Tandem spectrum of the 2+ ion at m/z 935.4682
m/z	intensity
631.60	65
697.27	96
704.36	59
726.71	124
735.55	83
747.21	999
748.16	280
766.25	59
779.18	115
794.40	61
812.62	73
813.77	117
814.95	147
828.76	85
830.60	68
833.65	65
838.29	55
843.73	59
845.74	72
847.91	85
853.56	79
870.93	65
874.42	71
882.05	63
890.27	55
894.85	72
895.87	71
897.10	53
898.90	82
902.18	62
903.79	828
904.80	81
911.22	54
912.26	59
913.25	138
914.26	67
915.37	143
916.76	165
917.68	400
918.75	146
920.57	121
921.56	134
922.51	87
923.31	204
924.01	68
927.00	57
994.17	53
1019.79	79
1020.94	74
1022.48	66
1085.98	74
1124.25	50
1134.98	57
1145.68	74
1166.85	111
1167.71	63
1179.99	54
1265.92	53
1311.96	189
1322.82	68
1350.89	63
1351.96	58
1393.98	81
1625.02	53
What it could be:
#1 TLVSFGVM(+15.99)ADSDKEQVK | confident
Modifications: oxidation on M8
Formula: C80H132N20O29S
Theoretical neutral mass: 1868.9190 Da
Mass error: +1.5 ppm
Matched intensity: 5%
Cleavages seen: 5 of 16
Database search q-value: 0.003
Order not fixed by the main ion series: T1-L2, G6-V7, M8-K17
Interpreted peaks:
y14++: 779.18
y15++: 828.76
y13++: 735.55
y12+: 1322.82
b7+: 704.36

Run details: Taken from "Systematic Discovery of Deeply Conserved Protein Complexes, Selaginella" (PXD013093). Derived from Selaginella moellendorffii. Recorded for this sample: run type: fraction series; material: green tissue; extract: native protein extract, size exclusion chromatography; fraction: SEC fraction 20. The protease here was trypsin. Tandem mass spectra were obtained on Orbitrap Fusion Lumos. The fragment scans are low resolution (about ±0.5 m/z).